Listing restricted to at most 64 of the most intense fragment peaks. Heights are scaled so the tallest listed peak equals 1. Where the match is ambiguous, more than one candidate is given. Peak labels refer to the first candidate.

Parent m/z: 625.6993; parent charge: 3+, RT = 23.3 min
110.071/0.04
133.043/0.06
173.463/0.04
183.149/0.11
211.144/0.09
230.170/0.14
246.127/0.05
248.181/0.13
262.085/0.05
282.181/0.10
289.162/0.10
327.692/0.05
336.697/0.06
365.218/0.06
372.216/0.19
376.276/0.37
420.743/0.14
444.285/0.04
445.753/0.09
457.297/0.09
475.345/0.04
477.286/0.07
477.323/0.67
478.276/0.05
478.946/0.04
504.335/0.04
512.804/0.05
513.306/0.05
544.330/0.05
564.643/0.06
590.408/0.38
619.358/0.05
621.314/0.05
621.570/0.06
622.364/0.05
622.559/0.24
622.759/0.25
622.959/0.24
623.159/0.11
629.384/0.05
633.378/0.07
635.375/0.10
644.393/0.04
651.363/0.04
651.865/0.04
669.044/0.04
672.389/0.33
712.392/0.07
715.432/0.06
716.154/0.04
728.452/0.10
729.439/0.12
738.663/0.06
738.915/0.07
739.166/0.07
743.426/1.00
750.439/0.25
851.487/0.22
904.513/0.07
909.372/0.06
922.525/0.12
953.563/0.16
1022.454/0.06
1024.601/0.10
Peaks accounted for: 376.276 y1 | 477.323 y2 | 590.408 y3 | 750.439 y4 | 851.487 y5 | 922.525 y6 | 457.297 b2 | 544.330 b3 | 672.389 b4 | 743.426 b5 | 953.563 b7 | 1024.601 b8 | 904.513 y6-H2O | 644.393 a4 | 715.432 a5 | 183.149 internal PL-CO | 211.144 internal PL | 262.085 internal TC[Carbamidomethyl] | 282.181 internal APL | 133.043 immonium C(cam) | 230.170 cleaved tag
Best candidate: [TMT6plex]-VQSQAPLATC[Carbamidomethyl]LTK[TMT6plex]
Reliability: near certain, 99%
Modified residues: a TMT 6/10/11-plex tag on the N-terminus, carbamidomethylation on C10 and a TMT 6/10/11-plex tag on K13; Chemical formula: C76[13C]8H145N19[15N]2O24S; Calculated mass: 1874.0701 Da; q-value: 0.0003; Neutral mass: 1874.076 Da

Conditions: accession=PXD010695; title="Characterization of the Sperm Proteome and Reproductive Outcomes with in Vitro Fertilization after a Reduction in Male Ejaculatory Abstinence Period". The sample originates from Homo sapiens. Sample conditions: material: sperm from semen; clinical group: normal. Enzyme: trypsin. Mass spectrometer Orbitrap Fusion, fragmentation HCD.